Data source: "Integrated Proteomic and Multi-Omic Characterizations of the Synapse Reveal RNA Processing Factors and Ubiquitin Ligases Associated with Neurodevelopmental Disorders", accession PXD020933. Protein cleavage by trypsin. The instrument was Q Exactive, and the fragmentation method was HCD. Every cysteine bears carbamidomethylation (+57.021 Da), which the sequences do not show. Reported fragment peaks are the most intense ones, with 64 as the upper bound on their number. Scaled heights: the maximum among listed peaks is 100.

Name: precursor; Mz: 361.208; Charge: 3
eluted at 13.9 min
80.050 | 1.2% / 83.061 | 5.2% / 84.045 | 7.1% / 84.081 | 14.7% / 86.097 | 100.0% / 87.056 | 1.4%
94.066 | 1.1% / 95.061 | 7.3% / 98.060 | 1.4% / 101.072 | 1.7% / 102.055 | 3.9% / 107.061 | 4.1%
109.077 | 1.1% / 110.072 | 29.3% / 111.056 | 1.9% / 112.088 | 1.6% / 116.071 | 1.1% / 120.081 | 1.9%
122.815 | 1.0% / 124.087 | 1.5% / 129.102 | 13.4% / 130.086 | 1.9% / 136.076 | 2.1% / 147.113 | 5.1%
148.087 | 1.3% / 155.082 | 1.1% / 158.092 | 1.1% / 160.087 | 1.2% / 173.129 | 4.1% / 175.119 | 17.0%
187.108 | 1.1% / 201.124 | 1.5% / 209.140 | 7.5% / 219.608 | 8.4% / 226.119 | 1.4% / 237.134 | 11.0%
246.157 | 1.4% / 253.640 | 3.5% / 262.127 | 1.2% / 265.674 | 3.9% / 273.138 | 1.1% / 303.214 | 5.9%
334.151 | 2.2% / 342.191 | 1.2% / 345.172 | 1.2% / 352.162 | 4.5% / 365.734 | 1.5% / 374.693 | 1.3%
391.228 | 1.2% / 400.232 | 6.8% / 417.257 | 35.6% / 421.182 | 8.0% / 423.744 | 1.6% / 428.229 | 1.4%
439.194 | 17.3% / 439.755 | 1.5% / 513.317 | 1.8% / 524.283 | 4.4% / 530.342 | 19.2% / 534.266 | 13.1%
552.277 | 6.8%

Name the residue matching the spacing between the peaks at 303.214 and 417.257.
For a gap of 114.043, the match is asparagine (N), with residue mass 114.043.

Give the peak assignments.
175.119 y1 +R, 303.214 y2 +K, 417.257 y3 +N, 530.342 y4 +I, 265.674 y4++, 365.734 y6++ +SI, 237.134 b2 +HV, 352.162 b3 +D, 439.194 b4 +S, 552.277 b5 +I, 158.092 y1-NH3, 400.232 y3-NH3, 513.317 y4-NH3, 334.151 b3-H2O, 421.182 b4-H2O, 534.266 b5-H2O, 209.140 a2, 524.283 a5, 173.129 internal-SI-CO, 201.124 internal-SI, 84.081 K-NH3 immonium, 86.097 L/I immonium, 87.056 N immonium, 110.072 H immonium, 112.088 R-NH3 immonium

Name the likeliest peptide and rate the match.
HVDSIINKR
Confidence in the match: 0.99

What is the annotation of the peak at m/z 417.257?
The peak at m/z 417.257 comes from y3, that is, the last 3 residues (NKR), charge 1+.

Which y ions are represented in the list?
y1, y2, y3, y4 and y6.

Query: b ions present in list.
b2, b3, b4 and b5.

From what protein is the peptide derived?
MAP7 domain-containing protein 1 (MAP7D1, Q3KQU3, Homo sapiens), residues 261 to 269; number of other genes with the same peptide: 1.